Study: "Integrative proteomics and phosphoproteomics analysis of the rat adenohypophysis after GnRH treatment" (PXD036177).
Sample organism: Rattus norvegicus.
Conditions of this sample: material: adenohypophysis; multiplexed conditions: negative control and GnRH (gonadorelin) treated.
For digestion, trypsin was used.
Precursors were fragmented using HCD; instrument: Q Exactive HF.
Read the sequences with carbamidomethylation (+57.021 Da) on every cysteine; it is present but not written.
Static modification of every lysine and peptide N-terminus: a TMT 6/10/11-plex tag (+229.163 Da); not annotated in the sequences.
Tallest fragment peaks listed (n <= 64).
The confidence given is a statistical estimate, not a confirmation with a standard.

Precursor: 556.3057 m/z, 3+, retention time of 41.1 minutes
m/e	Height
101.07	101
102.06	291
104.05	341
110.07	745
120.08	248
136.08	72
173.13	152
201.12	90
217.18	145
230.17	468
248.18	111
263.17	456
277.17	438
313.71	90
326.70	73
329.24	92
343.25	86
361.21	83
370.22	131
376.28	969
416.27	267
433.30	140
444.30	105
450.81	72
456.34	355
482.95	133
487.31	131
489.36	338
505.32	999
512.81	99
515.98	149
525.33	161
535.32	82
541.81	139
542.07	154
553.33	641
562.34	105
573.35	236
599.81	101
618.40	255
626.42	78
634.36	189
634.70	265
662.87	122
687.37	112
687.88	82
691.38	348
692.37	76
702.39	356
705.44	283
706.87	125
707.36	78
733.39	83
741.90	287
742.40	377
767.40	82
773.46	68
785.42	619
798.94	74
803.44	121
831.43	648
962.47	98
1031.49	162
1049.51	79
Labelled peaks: 102.06 -> Imm-E | 104.05 -> Imm-M | 230.17 -> whole tag | 376.28 -> y1+ | 444.30 -> b2+ | 487.31 -> y2-H2O+ | 505.32 -> y2+ | 573.35 -> b3+ | 618.40 -> y3+ | 702.39 -> b4+ | 705.44 -> y4+ | 803.44 -> a5+ | 831.43 -> b5+ | 962.47 -> b6+ | 1031.49 -> b7-H2O+ | 1049.51 -> b7+
Sequence: TLEEEMSLEK
Reliability: 99%
Modifications: only the fixed ones
Elemental formula: C66[13C]8H125N13[15N]2O25S
Theoretical neutral mass: 1665.8901 Da
Precursor error: +3.1 ppm
Share of listed intensity explained: 38%
Backbone bonds with an ion: 8 of 9
Protein match: Synaptojanin-1 (Synj1, Q62910)
Order not fixed by the main ion series: T1-L2